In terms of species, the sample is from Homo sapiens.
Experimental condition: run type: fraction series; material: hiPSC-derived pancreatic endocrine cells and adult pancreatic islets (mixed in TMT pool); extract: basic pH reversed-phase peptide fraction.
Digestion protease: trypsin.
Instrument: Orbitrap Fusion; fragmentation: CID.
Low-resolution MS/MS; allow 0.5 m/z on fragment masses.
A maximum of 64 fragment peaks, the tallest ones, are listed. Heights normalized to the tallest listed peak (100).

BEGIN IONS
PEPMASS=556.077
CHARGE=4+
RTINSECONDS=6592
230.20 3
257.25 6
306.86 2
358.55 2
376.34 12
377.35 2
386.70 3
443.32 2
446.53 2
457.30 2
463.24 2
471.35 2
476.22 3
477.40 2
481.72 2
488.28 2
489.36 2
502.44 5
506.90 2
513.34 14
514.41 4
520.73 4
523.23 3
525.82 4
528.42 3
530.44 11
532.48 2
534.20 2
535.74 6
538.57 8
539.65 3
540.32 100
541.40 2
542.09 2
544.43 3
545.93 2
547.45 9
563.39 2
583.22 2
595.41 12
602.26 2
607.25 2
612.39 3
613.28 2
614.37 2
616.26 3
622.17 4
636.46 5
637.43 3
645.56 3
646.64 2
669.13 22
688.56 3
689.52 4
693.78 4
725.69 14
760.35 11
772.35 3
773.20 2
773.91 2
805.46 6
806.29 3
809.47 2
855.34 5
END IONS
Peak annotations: 376.34 [y_1], 513.34 [y_2], 612.39 [y_3], 772.35 [y_4], 669.13 [b_7++], 725.69 [b_8++], 595.41 [b_6++ or y_3-NH3], 377.35 [y_1 iso1], 514.41 [y_2 iso1], 773.20 [y_4 iso1]
Candidate peptides:
1. (+229.16)-K(+229.16)M(+15.99)VEINFLC(+57.02)VHK(+229.16) (0.99)
Modifications: a TMT 6/10/11-plex tag on the N-terminus, a TMT 6/10/11-plex tag on K1, oxidation on M2, carbamidomethylation on C9 and a TMT 6/10/11-plex tag on K12
Molecular formula: C92[13C]12H172N21[15N]3O24S2
Intensity explained: 24%
Bond coverage: 5 of 11
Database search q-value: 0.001
Order not fixed by the main ion series: K1-F7